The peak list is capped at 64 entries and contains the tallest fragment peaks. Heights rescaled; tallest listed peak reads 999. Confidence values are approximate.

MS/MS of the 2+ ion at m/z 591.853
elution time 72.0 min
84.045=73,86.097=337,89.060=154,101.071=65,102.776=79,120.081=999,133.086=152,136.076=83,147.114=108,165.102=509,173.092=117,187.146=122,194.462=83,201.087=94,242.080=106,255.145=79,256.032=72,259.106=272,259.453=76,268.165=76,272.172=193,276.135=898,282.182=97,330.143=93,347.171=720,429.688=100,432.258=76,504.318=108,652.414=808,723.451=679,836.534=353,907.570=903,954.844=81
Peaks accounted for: 272.172 (y_2); 652.414 (y_6); 723.451 (y_7); 836.534 (y_8); 907.570 (y_9); 276.135 (b_2); 347.171 (b_3); 255.145 (y_2-NH3); 259.106 (b_2-NH3); 330.143 (b_3-NH3); 268.165 (int AVP); 282.182 (int IAP); 84.045 (immonium Q-NH3); 86.097 (immonium L/I); 101.071 (immonium Q); 120.081 (immonium F)
Top hit: FQAIAPLAVPR
Reliability: near certain, 99%
Modified residues: none
Explained intensity: 76%
Backbone bonds with an ion: 5 of 10
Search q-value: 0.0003
Order taken from the database: F1-Q2, P6-V9, P10-R11

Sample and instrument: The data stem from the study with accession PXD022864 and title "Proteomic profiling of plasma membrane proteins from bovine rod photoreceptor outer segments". Species in the dataset: Bos taurus and Mus musculus. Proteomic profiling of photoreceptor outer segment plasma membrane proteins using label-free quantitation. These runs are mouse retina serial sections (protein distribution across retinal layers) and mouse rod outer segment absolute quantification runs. Sample details: material: retina serial section; section number: 4. enzyme=trypsin. Instrument: Q Exactive HF; fragmentation: HCD.